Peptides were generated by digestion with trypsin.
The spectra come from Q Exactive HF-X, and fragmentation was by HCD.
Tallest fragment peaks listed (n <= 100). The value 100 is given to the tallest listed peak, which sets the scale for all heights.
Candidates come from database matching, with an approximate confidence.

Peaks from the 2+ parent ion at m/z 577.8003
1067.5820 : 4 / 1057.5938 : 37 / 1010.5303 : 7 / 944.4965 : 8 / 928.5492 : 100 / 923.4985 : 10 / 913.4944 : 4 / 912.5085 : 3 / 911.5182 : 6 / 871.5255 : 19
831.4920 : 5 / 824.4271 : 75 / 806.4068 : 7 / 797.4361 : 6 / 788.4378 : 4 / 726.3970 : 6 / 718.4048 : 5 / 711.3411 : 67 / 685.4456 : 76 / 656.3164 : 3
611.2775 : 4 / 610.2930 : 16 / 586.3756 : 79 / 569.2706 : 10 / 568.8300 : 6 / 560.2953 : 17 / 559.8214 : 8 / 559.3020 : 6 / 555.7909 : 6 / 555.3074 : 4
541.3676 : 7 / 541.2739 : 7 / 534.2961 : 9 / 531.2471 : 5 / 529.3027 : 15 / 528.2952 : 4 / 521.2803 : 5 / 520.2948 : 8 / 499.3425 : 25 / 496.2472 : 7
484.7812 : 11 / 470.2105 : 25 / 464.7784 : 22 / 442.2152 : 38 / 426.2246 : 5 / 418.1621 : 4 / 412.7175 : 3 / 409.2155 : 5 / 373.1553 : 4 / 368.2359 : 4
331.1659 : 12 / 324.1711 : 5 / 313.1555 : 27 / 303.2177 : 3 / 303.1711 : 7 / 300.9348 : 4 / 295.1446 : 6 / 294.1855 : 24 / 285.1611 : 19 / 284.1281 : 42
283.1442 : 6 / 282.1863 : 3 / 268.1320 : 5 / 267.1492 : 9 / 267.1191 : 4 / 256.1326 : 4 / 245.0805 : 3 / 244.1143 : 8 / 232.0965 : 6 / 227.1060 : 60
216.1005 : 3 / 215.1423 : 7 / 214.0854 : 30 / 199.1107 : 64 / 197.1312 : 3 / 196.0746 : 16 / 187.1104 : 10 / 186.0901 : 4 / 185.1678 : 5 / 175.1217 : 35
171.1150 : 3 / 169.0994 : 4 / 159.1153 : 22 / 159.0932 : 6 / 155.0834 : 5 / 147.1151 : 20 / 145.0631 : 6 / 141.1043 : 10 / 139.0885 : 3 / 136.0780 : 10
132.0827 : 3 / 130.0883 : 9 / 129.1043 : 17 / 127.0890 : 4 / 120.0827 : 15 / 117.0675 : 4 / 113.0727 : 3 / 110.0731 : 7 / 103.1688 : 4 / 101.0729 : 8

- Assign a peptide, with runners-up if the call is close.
  GSSVITNSDFK
Conf.: probable

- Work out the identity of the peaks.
  147.1151 → y1
294.1855 → y2
409.2155 → y3
496.2472 → y4
610.2930 → y5
711.3411 → y6
824.4271 → y7
412.7175 → y7^2
923.4985 → y8
1010.5303 → y9
145.0631 → b2
232.0965 → b3
331.1659 → b4
129.1043 → y1-H2O
130.0883 → y1-NH3
214.0854 → b3-H2O
313.1555 → b4-H2O
117.0675 → a2
303.1711 → a4
418.1621 → internal TNSD
120.0827 → Imm-F